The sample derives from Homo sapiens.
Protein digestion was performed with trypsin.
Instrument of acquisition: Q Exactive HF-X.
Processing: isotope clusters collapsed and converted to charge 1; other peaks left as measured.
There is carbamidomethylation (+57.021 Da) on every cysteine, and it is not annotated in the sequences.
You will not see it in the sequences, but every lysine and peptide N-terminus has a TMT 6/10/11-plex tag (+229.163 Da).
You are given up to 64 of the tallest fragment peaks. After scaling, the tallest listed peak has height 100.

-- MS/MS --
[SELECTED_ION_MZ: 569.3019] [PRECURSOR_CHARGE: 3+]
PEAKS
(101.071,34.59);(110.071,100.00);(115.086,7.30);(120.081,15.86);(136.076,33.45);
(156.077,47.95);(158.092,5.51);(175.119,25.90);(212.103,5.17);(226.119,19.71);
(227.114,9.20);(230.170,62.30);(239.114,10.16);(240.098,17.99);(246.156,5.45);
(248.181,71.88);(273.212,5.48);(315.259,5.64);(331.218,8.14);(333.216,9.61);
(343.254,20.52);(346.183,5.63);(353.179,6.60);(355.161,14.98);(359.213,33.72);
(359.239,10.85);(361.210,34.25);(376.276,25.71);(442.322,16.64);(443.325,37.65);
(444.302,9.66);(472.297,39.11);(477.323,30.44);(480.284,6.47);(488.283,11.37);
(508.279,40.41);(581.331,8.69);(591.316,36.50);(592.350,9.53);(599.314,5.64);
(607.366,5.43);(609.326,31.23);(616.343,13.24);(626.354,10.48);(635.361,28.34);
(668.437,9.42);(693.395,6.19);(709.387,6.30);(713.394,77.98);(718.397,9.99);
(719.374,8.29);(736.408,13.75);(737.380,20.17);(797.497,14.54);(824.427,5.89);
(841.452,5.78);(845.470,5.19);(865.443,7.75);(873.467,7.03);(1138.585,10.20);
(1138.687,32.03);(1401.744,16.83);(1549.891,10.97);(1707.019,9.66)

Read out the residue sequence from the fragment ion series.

Precursor m/z 569.3019, charge 3+, neutral mass 1704.884 Da.

The y-ion series, read from the C-terminus, with a start of 19.018 (water plus a proton):
y1 175.119: +156.101 = R
y2 246.156: +71.037 = A
y3 359.239: +113.083 = L/I
y4 488.283: +129.044 = E
y5 616.343: +128.060 = Q
y6 713.394: +97.051 = P
y7 841.452: +128.058 = Q
Subtract the last y ion from the whole peptide (MH+): 864.44 = a gap that this step does not resolve

b series, N-terminal residue first, counted from a proton (1.007):
b1 361.210: +360.203 = M with the terminal +229.16
b2 508.279: +147.069 = F
b3 609.326: +101.047 = T
b4 737.380: +128.054 = Q
b5 865.443: +128.063 = Q

MFTQQQPQELAR is the matched peptide, and its calculated mass is 1704.882 Da. Telling L from I takes more than these masses.

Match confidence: 0.99
Assigned peaks: {"101.071": "Imm-Q", "120.081": "Imm-F", "158.092": "y1-NH3", "175.119": "y1", "230.170": "intact tag", "246.156": "y2", "333.216": "a1", "355.161": "int PQE", "359.239": "y3", "361.210": "b1", "480.284": "a2", "488.283": "y4", "508.279": "b2", "581.331": "a3", "591.316": "b3-H2O", "599.314": "y5-NH3", "609.326": "b3", "616.343": "y5", "709.387": "a4", "713.394": "y6", "719.374": "b4-H2O", "737.380": "b4", "824.427": "y7-NH3", "841.452": "y7", "865.443": "b5"}